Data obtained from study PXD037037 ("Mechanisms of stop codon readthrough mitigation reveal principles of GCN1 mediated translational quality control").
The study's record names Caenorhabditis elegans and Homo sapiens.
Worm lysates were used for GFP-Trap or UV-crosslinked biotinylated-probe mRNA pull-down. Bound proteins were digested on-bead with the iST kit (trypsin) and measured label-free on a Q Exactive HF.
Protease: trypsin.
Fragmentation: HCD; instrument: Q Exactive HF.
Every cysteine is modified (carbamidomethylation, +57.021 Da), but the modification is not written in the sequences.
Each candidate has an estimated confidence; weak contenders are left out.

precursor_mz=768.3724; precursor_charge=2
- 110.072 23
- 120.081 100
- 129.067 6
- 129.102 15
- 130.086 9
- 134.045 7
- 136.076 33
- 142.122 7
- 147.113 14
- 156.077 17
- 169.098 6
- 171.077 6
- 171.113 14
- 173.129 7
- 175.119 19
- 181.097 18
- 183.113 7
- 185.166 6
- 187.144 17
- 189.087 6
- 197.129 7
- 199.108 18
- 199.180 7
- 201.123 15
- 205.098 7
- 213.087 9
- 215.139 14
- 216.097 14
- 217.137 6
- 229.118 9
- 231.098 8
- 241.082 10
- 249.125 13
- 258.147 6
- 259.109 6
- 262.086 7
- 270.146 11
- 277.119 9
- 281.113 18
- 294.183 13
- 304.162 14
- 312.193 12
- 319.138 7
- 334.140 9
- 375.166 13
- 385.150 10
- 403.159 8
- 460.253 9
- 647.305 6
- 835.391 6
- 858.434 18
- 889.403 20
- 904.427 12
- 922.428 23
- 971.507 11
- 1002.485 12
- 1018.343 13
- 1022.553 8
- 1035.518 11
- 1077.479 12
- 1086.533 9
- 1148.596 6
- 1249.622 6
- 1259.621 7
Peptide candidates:
  EFGSLINQVEDER (prob. 0.99)
Modified residues: none
Molecular formula: C65H102N18O25
Monoisotopic mass: 1534.7264 Da
Bond coverage: 7 of 12
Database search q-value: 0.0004
Protein: Rho GTPase-activating protein 26 (CELE_T04C9.1, H2KZV6)
Neutral mass: 1534.730 Da
Order taken from the database: E1-F2, S4-L5, N7-Q8, V9-D11
Peaks accounted for: 175.119 y1, 304.162 y2, 647.305 y5, 889.403 y7, 1002.485 y8, 1259.621 y11, 277.119 b2, 334.140 b3, 259.109 b2-H2O, 403.159 b4-H2O, 249.125 a2, 258.147 int(GSL), 120.081 imm. F